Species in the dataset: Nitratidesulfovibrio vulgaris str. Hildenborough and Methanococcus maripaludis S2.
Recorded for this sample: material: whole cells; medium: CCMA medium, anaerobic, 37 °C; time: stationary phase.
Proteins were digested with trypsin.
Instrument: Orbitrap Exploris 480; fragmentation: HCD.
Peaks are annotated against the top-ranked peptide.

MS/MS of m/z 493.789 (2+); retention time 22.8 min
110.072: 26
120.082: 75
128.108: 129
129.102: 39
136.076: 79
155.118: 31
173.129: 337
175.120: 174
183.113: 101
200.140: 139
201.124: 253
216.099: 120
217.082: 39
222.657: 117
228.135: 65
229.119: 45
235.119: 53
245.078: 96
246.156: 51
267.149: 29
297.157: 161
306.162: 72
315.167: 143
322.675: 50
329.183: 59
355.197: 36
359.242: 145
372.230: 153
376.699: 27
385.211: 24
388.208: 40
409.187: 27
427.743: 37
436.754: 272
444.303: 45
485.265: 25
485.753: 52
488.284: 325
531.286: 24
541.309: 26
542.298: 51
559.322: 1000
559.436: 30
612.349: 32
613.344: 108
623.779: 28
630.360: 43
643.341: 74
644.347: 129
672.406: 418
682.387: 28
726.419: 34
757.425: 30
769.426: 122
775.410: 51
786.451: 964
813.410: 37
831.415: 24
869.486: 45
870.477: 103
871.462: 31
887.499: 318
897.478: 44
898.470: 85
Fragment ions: 175.120: y1+, 246.156: y2+, 359.242: y3+, 488.284: y4+, 559.322: y5+, 672.406: y6+, 786.451: y7+, 887.499: y8+, 201.124: b2+, 315.167: b3+, 541.309: y5-H2O+, 542.298: y5-NH3+, 769.426: y7-NH3+, 869.486: y8-H2O+, 870.477: y8-NH3+, 183.113: b2-H2O+, 297.157: b3-H2O+, 173.129: a2+, 200.140: int NL-CO, 216.099: int TN, 228.135: int NL, 329.183: int TNL, 385.211: int AELA
Rank 1: VTNLAELAR [99%]
PTMs: none; Calculated mass: 985.5556 Da; Share of listed intensity explained: 68%; Backbone bonds with an ion: 8 of 8; Protein's organism: Nitratidesulfovibrio vulgaris; Observed mass: 985.563 Da; Residues whose order the peaks leave open: none